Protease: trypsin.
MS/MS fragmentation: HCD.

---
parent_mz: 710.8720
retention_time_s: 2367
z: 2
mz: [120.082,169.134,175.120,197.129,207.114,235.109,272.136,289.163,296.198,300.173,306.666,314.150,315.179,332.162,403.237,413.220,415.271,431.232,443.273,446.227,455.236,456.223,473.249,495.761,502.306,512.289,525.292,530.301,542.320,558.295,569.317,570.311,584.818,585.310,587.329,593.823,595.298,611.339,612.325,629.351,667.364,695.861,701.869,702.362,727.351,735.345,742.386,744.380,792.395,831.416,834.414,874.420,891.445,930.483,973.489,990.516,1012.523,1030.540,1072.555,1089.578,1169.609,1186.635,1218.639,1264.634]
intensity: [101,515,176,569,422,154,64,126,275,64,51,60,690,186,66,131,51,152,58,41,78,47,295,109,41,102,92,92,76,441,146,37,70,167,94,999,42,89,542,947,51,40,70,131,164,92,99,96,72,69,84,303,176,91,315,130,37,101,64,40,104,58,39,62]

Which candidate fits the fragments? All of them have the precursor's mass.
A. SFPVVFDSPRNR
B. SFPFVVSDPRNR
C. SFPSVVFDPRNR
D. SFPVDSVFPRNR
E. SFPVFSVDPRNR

Choice A (SFPVVFDSPRNR). Ion types: b and y; matched: 18 for A, 10 for B, 9 for C, 12 for D and 12 for E.

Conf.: confident
Peak identities:
ion	m/z
immonium F	120.082
int PV-CO	169.134
y1	175.120
int PV	197.129
a2	207.114
b2	235.109
y2-NH3	272.136
y2	289.163
int PVV	296.198
b3-H2O	314.150
b3	332.162
a4	403.237
b4-H2O	413.220
b4	431.232
y7++	446.227
int SPRN	455.236
int DSPR	456.223
y8++	495.761
a5	502.306
b5-H2O	512.289
y4-NH3	525.292
b5	530.301
y4	542.320
int PVVFD	558.295
y10-H2O++	584.818
y10-NH3++	585.310
y10++	593.823
y5-H2O	611.339
y5-NH3	612.325
y5	629.351
y11++	667.364
prec-H2O++	701.869
prec-NH3++	702.362
y6-NH3	727.351
y6	744.380
b7	792.395
y7-NH3	874.420
y7	891.445
y8-NH3	973.489
y8	990.516
y9-NH3	1072.555
y9	1089.578
y10-NH3	1169.609
y10	1186.635